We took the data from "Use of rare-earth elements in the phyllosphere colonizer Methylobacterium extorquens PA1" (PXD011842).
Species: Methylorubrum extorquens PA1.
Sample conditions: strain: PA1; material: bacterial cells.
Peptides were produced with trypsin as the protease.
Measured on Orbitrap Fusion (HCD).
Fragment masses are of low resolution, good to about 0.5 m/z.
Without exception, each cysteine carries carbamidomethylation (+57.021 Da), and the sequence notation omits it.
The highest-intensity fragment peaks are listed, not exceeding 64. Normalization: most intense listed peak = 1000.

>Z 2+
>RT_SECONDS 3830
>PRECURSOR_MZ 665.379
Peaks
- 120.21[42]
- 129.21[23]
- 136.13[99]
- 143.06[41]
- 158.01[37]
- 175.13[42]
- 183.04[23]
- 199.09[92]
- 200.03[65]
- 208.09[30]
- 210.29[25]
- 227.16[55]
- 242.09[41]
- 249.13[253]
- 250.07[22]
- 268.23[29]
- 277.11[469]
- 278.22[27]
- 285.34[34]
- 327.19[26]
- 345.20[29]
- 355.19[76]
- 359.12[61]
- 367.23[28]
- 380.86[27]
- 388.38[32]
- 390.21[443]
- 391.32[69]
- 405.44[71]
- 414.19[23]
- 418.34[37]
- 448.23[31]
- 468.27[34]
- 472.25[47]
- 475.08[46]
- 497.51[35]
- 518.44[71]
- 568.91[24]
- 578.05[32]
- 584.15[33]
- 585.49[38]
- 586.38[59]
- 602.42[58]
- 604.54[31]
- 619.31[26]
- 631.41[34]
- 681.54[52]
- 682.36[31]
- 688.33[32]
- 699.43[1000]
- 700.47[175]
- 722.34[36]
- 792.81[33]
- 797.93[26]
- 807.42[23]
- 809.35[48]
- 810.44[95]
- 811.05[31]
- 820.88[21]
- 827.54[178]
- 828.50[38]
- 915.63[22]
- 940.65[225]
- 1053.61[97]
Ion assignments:
mz,ion
175.13,y1
359.12,y3
602.42,y6
699.43,y7
827.54,y8
940.65,y9
1053.61,y10
277.11,b2
390.21,b3
631.41,b5
158.01,y1-NH3
809.35,y8-H2O
810.44,y8-NH3
249.13,a2
136.13,Imm-Y
391.32,b3 13C
700.47,y7 13C
828.50,y8 13C
Candidate peptides: {"LYLIQPGGEALR": "near certain, 99%"}
Mods: none
Molecular formula: C61H100N16O17
Backbone bonds with an ion: 7 of 11
Protein: L,D-transpeptidase (KEC54_14920, A0A2N9AQX6)
Location: 103-114
Species: Methylorubrum extorquens
Residues the ladder does not order: L1-Y2, G7-E9, A10-L11